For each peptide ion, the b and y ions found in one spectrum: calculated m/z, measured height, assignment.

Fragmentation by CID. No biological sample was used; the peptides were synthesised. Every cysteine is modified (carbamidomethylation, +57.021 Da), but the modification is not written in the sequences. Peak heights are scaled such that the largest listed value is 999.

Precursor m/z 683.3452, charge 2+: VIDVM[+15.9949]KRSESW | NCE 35
205.097 62 y1
213.160 83 b2
292.129 166 y2
328.187 395 b3
351.696 21 b6++
396.704 62 y6++
421.172 83 y3
427.255 104 b4
429.747 83 b7++
470.221 62 y7++
473.263 42 b8++
508.204 83 y4
519.755 812 y8++
537.784 395 b9++
574.291 270 b5
577.269 999 y9++
581.300 479 b10++
633.811 624 y10++
664.305 541 y5
702.385 62 b6
792.400 270 y6
858.487 125 b7
939.435 229 y7
945.519 42 b8
1038.504 125 y8
1074.561 104 b9
1153.531 270 y9
1161.593 62 b10

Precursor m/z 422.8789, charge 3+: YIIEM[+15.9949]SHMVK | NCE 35
277.155 100 b2
439.199 20 y7++
495.741 999 y8++
552.283 80 y9++

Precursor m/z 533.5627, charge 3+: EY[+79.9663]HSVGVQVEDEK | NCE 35
255.573 10 b3++
260.616 20 y4++
276.155 260 y2
299.089 10 b4++
310.150 50 y5++
348.623 50 b5++
373.080 50 b2
374.180 420 y6++
377.134 20 b6++
391.182 130 y3
423.714 280 y7++
426.668 270 b7++
452.225 80 y8++
490.697 539 b8++
501.759 270 y9++
510.138 120 b3
520.225 490 y4
540.232 30 b9++
545.275 20 y10++
597.170 40 b4
604.753 50 b10++
613.804 30 y11++
619.293 999 y5
662.266 270 b11++
696.239 150 b5
726.788 40 b12++
735.319 350 y12++
747.352 769 y6
753.260 120 b6
846.420 30 y7
852.329 290 b7
903.442 90 y8
980.387 50 b8

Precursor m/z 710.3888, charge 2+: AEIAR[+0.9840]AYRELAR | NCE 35
201.087 10 b2
246.156 30 y2
314.171 90 b3
359.240 260 y3
385.208 80 b4
439.746 100 y7++
488.283 100 y4
518.288 20 y8++
531.272 50 b9++
553.807 70 y9++
587.814 10 b10++
610.349 999 y10++
623.333 80 b11++
644.384 30 y5
674.870 20 y11++
807.447 90 y6
878.484 170 y7
932.495 40 b8
1061.537 240 b9
1174.621 90 b10
1219.691 10 y10
1245.659 230 b11

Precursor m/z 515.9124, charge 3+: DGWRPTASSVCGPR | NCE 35
173.056 22 b2
175.119 87 y1
245.116 217 y4++
258.122 43 b4++
272.172 152 y2
294.650 109 y5++
329.193 391 y3
338.166 109 y6++
357.172 65 b6++
359.135 43 b3
381.682 217 y7++
392.690 195 b7++
417.200 109 y8++
436.206 261 b8++
467.724 109 y9++
479.723 195 b9++
489.224 999 y4
529.257 369 b10++
588.292 239 y5
594.301 217 y11++
609.272 500 b11++
612.289 22 b5
637.783 130 b12++
675.324 174 y6
686.309 87 b13++
687.341 174 y12++
713.337 65 b6
715.852 65 y13++
762.356 109 y7
784.374 109 b7
833.393 22 y8
871.406 65 b8
934.441 22 y9
958.438 65 b9
1057.506 43 b10